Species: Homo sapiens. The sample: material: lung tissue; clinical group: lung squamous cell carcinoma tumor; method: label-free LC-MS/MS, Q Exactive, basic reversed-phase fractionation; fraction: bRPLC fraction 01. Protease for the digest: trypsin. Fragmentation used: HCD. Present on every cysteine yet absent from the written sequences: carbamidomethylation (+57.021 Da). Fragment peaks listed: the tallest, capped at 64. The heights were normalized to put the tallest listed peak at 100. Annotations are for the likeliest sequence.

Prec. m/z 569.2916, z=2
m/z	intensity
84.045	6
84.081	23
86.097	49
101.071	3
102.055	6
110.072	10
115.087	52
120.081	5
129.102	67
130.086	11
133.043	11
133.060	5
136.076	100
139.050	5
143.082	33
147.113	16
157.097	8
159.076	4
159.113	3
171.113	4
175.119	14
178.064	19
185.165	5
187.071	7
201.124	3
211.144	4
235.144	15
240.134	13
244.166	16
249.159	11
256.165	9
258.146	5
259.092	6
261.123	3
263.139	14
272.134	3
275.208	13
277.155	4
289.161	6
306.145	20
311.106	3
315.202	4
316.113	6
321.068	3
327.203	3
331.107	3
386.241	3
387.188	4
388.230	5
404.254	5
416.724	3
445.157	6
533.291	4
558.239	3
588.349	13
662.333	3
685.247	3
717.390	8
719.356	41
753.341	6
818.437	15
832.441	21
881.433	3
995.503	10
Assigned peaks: 147.113 [y1 +K], 275.208 [y2 +K], 404.254 [y3 +E], 533.291 [y4 +E], 662.333 [y5 +E], 719.356 [y6 +G], 832.441 [y7 +I], 416.724 [y7^2], 995.503 [y8 +Y], 143.082 [b1 +[+43.0058]-V], 306.145 [b2 +Y], 129.102 [y1-H2O], 130.086 [y1-NH3], 386.241 [y3-H2O], 258.146 [y4-H2O^2], 115.087 [a1], 159.076 [int GE-CO], 171.113 [int IG], 187.071 [int GE], 249.159 [int YI-CO], 259.092 [int EE], 277.155 [int YI], 316.113 [int GEE], 387.188 [int EEK], 445.157 [int GEEE], 84.045 [Imm-E-H2O], 84.081 [Imm-K-NH3], 86.097 [Imm-L/I], 102.055 [Imm-E], 136.076 [Imm-Y]
Proposed sequence: [+43.0058]-VYIGEEEKK
Posterior probability: 99%
Next best: none found
Monoisotopic mass: 1136.5714 Da; Mass error: -2.4 ppm; Measured neutral mass: 1136.569 Da; Order not fixed by the main ion series: none